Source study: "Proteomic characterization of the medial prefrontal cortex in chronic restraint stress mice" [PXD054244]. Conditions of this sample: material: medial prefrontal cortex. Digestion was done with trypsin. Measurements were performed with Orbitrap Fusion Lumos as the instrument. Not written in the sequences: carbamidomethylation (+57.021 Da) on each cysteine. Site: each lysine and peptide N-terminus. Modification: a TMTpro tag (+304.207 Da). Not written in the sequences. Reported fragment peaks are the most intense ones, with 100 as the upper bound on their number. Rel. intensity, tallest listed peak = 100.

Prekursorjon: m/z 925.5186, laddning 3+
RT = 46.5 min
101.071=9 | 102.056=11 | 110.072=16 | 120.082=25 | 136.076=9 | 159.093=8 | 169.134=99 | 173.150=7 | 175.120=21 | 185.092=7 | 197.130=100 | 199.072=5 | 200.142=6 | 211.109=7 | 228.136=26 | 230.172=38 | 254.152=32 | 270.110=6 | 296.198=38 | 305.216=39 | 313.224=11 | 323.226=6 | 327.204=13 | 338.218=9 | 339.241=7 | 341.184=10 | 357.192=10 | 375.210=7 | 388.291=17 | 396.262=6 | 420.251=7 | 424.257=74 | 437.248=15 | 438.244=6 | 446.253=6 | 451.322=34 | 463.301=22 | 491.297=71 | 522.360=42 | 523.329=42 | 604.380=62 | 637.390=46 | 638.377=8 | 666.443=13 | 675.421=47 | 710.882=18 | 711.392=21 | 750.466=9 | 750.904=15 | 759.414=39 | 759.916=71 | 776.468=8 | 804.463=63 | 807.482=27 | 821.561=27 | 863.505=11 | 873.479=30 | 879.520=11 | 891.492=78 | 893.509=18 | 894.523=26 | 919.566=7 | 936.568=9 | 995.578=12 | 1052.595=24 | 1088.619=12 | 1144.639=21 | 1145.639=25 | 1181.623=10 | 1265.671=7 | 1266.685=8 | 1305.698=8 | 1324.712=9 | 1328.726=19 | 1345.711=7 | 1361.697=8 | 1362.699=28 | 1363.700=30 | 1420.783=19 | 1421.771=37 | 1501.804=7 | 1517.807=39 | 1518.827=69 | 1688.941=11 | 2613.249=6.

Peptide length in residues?
A total of 19 residues.

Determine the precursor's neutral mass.
Mass (neutral) 2773.534 Da, computed as (m/z − 1.00728) × 3.

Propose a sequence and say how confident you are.
WLAESPVGLPPEEEDKLTR (99%)

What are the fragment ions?
102.056: imm E
159.093: imm W
175.120: y1
254.152: internal-PVG
305.216: whole tag
341.184: internal-SPVG
463.301: a1
491.297: b1
604.380: b2
675.421: b3
710.882: y9^2
750.904: y10-17^2
759.414: y10^2
759.916: y10^2 isotope
776.468: a4
804.463: b4
821.561: y4
863.505: a5
873.479: b5-18
891.492: b5
919.566: y5-17
936.568: y5
1144.639: b8
1145.639: b8 isotope
1305.698: y8-18
1420.783: y9
1517.807: y10